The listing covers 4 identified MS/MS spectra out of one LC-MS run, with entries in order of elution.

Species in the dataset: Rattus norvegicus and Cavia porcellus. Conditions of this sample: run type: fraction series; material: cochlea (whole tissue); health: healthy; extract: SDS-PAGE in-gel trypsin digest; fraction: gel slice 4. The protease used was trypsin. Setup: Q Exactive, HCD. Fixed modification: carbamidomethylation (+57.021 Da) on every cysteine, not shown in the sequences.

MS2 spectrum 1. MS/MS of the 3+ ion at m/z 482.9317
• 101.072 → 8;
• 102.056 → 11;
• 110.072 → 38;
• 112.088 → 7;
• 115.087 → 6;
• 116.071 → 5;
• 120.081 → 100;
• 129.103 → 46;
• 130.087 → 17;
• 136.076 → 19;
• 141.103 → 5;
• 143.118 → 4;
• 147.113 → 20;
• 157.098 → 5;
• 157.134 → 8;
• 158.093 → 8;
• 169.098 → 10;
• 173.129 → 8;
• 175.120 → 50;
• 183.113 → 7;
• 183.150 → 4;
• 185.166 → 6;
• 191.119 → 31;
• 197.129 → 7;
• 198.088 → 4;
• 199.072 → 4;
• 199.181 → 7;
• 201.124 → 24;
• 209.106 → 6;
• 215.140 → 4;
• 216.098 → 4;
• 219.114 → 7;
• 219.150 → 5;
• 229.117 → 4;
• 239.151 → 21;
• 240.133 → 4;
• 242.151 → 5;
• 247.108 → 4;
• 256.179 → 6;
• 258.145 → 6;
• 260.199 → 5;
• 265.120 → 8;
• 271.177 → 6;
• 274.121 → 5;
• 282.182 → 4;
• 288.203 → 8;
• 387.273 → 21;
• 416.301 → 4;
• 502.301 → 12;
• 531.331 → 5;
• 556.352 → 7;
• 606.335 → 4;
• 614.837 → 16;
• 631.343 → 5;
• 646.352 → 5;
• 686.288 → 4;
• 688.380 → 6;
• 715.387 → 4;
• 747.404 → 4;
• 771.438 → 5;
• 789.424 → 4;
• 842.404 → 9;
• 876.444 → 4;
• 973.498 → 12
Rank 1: AFVRPSGTEDVIR
Reliability: 0.99
Peak identities:
• 101.072 → 8 = none;
• 102.056 → 11 = E immonium;
• 110.072 → 38 = none;
• 112.088 → 7 = R-NH3 immonium;
• 115.087 → 6 = none;
• 116.071 → 5 = none;
• 120.081 → 100 = F immonium;
• 129.103 → 46 = none;
• 130.087 → 17 = none;
• 136.076 → 19 = none;
• 141.103 → 5 = none;
• 143.118 → 4 = none;
• 147.113 → 20 = none;
• 157.098 → 5 = none;
• 157.134 → 8 = none;
• 158.093 → 8 = y1-NH3;
• 169.098 → 10 = none;
• 173.129 → 8 = none;
• 175.120 → 50 = y1;
• 183.113 → 7 = none;
• 183.150 → 4 = none;
• 185.166 → 6 = none;
• 191.119 → 31 = a2;
• 197.129 → 7 = none;
• 198.088 → 4 = none;
• 199.072 → 4 = none;
• 199.181 → 7 = none;
• 201.124 → 24 = none;
• 209.106 → 6 = none;
• 215.140 → 4 = none;
• 216.098 → 4 = none;
• 219.114 → 7 = b2;
• 219.150 → 5 = none;
• 229.117 → 4 = none;
• 239.151 → 21 = none;
• 240.133 → 4 = none;
• 242.151 → 5 = none;
• 247.108 → 4 = none;
• 256.179 → 6 = int(VR);
• 258.145 → 6 = none;
• 260.199 → 5 = none;
• 265.120 → 8 = none;
• 271.177 → 6 = y2-NH3;
• 274.121 → 5 = none;
• 282.182 → 4 = none;
• 288.203 → 8 = y2;
• 387.273 → 21 = y3;
• 416.301 → 4 = none;
• 502.301 → 12 = y4;
• 531.331 → 5 = none;
• 556.352 → 7 = none;
• 606.335 → 4 = none;
• 614.837 → 16 = y11++;
• 631.343 → 5 = y5;
• 646.352 → 5 = none;
• 686.288 → 4 = none;
• 688.380 → 6 = none;
• 715.387 → 4 = b7;
• 747.404 → 4 = none;
• 771.438 → 5 = none;
• 789.424 → 4 = none;
• 842.404 → 9 = none;
• 876.444 → 4 = y8;
• 973.498 → 12 = y9

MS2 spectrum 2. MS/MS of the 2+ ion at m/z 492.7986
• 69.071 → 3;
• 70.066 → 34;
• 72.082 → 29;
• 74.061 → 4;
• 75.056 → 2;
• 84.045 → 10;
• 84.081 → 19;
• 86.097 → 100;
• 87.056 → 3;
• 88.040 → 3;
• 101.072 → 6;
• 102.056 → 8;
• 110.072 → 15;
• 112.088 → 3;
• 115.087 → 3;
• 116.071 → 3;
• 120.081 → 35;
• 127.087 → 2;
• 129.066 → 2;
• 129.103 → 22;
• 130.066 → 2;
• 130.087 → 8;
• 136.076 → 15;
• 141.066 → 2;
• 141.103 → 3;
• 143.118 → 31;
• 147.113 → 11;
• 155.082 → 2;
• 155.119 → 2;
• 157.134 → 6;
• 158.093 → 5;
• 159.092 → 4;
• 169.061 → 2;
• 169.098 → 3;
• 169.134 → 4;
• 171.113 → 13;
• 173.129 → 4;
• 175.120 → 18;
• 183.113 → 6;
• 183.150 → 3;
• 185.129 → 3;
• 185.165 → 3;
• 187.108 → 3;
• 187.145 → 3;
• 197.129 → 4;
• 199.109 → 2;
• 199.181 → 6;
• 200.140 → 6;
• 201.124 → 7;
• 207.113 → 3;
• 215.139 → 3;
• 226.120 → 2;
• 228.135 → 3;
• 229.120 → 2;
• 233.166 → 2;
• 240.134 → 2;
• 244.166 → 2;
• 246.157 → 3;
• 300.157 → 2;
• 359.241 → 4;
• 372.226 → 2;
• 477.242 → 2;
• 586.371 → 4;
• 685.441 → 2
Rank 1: GLEVNIIAR
Reliability: 0.99
Peak identities:
• 69.071 → 3 = none;
• 70.066 → 34 = none;
• 72.082 → 29 = V immonium;
• 74.061 → 4 = none;
• 75.056 → 2 = none;
• 84.045 → 10 = E-H2O immonium;
• 84.081 → 19 = none;
• 86.097 → 100 = L/I immonium;
• 87.056 → 3 = N immonium;
• 88.040 → 3 = none;
• 101.072 → 6 = none;
• 102.056 → 8 = E immonium;
• 110.072 → 15 = none;
• 112.088 → 3 = R-NH3 immonium;
• 115.087 → 3 = none;
• 116.071 → 3 = none;
• 120.081 → 35 = none;
• 127.087 → 2 = none;
• 129.066 → 2 = none;
• 129.103 → 22 = none;
• 130.066 → 2 = none;
• 130.087 → 8 = none;
• 136.076 → 15 = none;
• 141.066 → 2 = none;
• 141.103 → 3 = none;
• 143.118 → 31 = a2;
• 147.113 → 11 = none;
• 155.082 → 2 = none;
• 155.119 → 2 = none;
• 157.134 → 6 = int(IA-CO);
• 158.093 → 5 = y1-NH3;
• 159.092 → 4 = none;
• 169.061 → 2 = none;
• 169.098 → 3 = none;
• 169.134 → 4 = none;
• 171.113 → 13 = b2;
• 173.129 → 4 = none;
• 175.120 → 18 = y1;
• 183.113 → 6 = none;
• 183.150 → 3 = none;
• 185.129 → 3 = int(IA);
• 185.165 → 3 = none;
• 187.108 → 3 = none;
• 187.145 → 3 = none;
• 197.129 → 4 = none;
• 199.109 → 2 = none;
• 199.181 → 6 = none;
• 200.140 → 6 = int(NI-CO);
• 201.124 → 7 = int(EV-CO);
• 207.113 → 3 = none;
• 215.139 → 3 = none;
• 226.120 → 2 = none;
• 228.135 → 3 = int(NI);
• 229.120 → 2 = int(EV);
• 233.166 → 2 = none;
• 240.134 → 2 = none;
• 244.166 → 2 = none;
• 246.157 → 3 = y2;
• 300.157 → 2 = b3;
• 359.241 → 4 = y3;
• 372.226 → 2 = none;
• 477.242 → 2 = none;
• 586.371 → 4 = y5;
• 685.441 → 2 = y6

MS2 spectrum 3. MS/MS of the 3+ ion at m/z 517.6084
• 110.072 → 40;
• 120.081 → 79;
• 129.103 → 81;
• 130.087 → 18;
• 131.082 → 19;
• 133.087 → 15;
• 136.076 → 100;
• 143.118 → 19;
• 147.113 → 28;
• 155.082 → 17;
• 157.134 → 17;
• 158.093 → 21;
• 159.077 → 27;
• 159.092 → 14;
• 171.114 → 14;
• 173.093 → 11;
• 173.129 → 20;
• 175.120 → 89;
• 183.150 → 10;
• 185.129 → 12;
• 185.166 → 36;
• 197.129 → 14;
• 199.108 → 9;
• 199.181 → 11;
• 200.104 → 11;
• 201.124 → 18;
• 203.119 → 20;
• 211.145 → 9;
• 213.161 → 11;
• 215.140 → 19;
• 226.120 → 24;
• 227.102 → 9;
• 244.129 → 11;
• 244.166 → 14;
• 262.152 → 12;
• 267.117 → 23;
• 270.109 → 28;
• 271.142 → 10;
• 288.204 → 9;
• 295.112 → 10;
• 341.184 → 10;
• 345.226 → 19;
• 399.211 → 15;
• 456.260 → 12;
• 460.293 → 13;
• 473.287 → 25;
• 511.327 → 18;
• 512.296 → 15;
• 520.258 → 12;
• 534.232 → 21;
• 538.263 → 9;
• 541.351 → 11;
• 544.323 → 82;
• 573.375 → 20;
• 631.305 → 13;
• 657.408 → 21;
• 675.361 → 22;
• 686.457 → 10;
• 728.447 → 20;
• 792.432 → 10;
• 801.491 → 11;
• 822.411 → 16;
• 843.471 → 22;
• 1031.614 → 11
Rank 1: M[Oxidation]FGIDKDAIAQAVR
Reliability: 0.99
Peak identities:
• 110.072 → 40 = none;
• 120.081 → 79 = F immonium;
• 129.103 → 81 = none;
• 130.087 → 18 = none;
• 131.082 → 19 = none;
• 133.087 → 15 = none;
• 136.076 → 100 = none;
• 143.118 → 19 = none;
• 147.113 → 28 = none;
• 155.082 → 17 = none;
• 157.134 → 17 = none;
• 158.093 → 21 = y1-NH3;
• 159.077 → 27 = none;
• 159.092 → 14 = none;
• 171.114 → 14 = none;
• 173.093 → 11 = none;
• 173.129 → 20 = none;
• 175.120 → 89 = y1;
• 183.150 → 10 = none;
• 185.129 → 12 = none;
• 185.166 → 36 = none;
• 197.129 → 14 = none;
• 199.108 → 9 = none;
• 199.181 → 11 = none;
• 200.104 → 11 = none;
• 201.124 → 18 = none;
• 203.119 → 20 = none;
• 211.145 → 9 = none;
• 213.161 → 11 = none;
• 215.140 → 19 = none;
• 226.120 → 24 = none;
• 227.102 → 9 = none;
• 244.129 → 11 = none;
• 244.166 → 14 = none;
• 262.152 → 12 = none;
• 267.117 → 23 = a2;
• 270.109 → 28 = none;
• 271.142 → 10 = int(AQA);
• 288.204 → 9 = none;
• 295.112 → 10 = b2;
• 341.184 → 10 = none;
• 345.226 → 19 = y3;
• 399.211 → 15 = none;
• 456.260 → 12 = y4-NH3;
• 460.293 → 13 = none;
• 473.287 → 25 = y4;
• 511.327 → 18 = none;
• 512.296 → 15 = none;
• 520.258 → 12 = none;
• 534.232 → 21 = none;
• 538.263 → 9 = none;
• 541.351 → 11 = none;
• 544.323 → 82 = y5;
• 573.375 → 20 = none;
• 631.305 → 13 = none;
• 657.408 → 21 = y6;
• 675.361 → 22 = none;
• 686.457 → 10 = none;
• 728.447 → 20 = y7;
• 792.432 → 10 = none;
• 801.491 → 11 = none;
• 822.411 → 16 = none;
• 843.471 → 22 = y8;
• 1031.614 → 11 = none

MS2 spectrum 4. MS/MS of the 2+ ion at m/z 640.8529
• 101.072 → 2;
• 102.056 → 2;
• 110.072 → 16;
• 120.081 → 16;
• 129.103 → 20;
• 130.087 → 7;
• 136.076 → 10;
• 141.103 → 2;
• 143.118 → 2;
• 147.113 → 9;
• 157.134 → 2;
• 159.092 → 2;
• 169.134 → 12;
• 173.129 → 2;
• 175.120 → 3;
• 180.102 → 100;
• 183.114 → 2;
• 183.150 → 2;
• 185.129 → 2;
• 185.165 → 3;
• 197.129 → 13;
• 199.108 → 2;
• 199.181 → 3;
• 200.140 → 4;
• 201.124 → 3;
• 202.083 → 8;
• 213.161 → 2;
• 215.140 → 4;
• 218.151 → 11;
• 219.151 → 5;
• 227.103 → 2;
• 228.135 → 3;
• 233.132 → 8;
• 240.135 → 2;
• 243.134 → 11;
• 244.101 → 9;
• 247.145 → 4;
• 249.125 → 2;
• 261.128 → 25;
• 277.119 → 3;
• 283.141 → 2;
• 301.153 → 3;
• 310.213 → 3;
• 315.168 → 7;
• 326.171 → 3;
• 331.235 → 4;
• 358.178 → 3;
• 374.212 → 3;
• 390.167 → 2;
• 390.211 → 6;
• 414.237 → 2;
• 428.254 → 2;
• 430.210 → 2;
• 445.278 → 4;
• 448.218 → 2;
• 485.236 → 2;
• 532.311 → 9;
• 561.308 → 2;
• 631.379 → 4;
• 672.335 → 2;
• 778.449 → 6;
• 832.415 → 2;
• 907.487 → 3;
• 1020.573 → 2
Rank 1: LM[Oxidation]LEFVSNIAK
Reliability: 0.99
Peak identities:
• 101.072 → 2 = none;
• 102.056 → 2 = E immonium;
• 110.072 → 16 = none;
• 120.081 → 16 = F immonium;
• 129.103 → 20 = y1-H2O;
• 130.087 → 7 = y1-NH3;
• 136.076 → 10 = none;
• 141.103 → 2 = none;
• 143.118 → 2 = none;
• 147.113 → 9 = y1;
• 157.134 → 2 = none;
• 159.092 → 2 = none;
• 169.134 → 12 = none;
• 173.129 → 2 = none;
• 175.120 → 3 = none;
• 180.102 → 100 = none;
• 183.114 → 2 = none;
• 183.150 → 2 = none;
• 185.129 → 2 = none;
• 185.165 → 3 = none;
• 197.129 → 13 = b2-CH4SO;
• 199.108 → 2 = none;
• 199.181 → 3 = none;
• 200.140 → 4 = y2-H2O;
• 201.124 → 3 = y2-NH3;
• 202.083 → 8 = none;
• 213.161 → 2 = none;
• 215.140 → 4 = none;
• 218.151 → 11 = y2;
• 219.151 → 5 = none;
• 227.103 → 2 = none;
• 228.135 → 3 = none;
• 233.132 → 8 = a2;
• 240.135 → 2 = none;
• 243.134 → 11 = none;
• 244.101 → 9 = none;
• 247.145 → 4 = none;
• 249.125 → 2 = none;
• 261.128 → 25 = b2;
• 277.119 → 3 = none;
• 283.141 → 2 = int(VSN-H2O);
• 301.153 → 3 = int(VSN);
• 310.213 → 3 = b3-CH4SO;
• 315.168 → 7 = int(SNI);
• 326.171 → 3 = none;
• 331.235 → 4 = y3;
• 358.178 → 3 = none;
• 374.212 → 3 = b3;
• 390.167 → 2 = none;
• 390.211 → 6 = none;
• 414.237 → 2 = int(VSNI);
• 428.254 → 2 = y4-NH3;
• 430.210 → 2 = none;
• 445.278 → 4 = y4;
• 448.218 → 2 = int(FVSN);
• 485.236 → 2 = none;
• 532.311 → 9 = y5;
• 561.308 → 2 = none;
• 631.379 → 4 = y6;
• 672.335 → 2 = none;
• 778.449 → 6 = y7;
• 832.415 → 2 = none;
• 907.487 → 3 = y8;
• 1020.573 → 2 = y9